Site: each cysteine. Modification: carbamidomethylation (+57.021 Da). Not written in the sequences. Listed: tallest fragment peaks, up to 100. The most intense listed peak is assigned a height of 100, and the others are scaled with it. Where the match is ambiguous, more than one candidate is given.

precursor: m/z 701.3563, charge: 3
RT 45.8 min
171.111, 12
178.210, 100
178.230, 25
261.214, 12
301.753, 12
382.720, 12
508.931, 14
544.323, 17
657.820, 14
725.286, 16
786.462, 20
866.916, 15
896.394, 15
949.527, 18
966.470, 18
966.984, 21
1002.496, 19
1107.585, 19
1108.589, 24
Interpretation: VAAQCSHAAVSAYK(gg)QIQR
Confidence: 0.90
Elemental formula: C88H144N30O28S
Monoisotopic mass: 2101.0487 Da
Cleavages seen: 7 of 17
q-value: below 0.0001
Protein: Peptidyl-tRNA hydrolase 2, mitochondrial (PTRH2, Q9Y3E5)
Position in protein: 82-99
Neutral mass: 2101.047 Da
What each peak is:
1108.589,y8 isotope
786.462,y5
1107.585,y8
949.527,y6
966.470,y16++
544.323,y4
896.394,b9
866.916,y14++
171.111,b2

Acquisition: The sample under study is from Homo sapiens. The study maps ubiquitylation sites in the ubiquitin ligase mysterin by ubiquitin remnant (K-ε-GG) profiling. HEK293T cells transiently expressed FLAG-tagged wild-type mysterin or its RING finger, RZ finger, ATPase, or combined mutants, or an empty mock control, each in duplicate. Conditions of this sample: strain: HEK293T; material: cells; genotype: mysterin RING finger mutant (H4014N) overexpression; extract: K-ε-GG ubiquitin remnant peptide enrichment. The sample was digested using trypsin. The instrument was Orbitrap Fusion Lumos, and the fragmentation method was HCD.